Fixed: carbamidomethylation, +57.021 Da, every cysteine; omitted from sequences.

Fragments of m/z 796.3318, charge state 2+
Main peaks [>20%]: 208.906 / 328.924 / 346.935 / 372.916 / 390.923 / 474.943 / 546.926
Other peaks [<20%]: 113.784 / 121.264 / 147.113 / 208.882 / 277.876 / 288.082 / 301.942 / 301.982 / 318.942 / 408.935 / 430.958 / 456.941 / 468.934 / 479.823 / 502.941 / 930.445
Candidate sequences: {"GDDASSEVMHGTEEK": "60%"}
Ion assignments: 147.113 is y1 | 288.082 is b3 | 930.445 is y8

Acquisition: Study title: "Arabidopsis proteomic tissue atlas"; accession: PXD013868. Species of origin: Arabidopsis thaliana. Sample details: strain: Columbia-0; genotype: wild type. The proteins had been digested by trypsin. For these measurements the instrument was Q Exactive HF and fragmentation was done by HCD.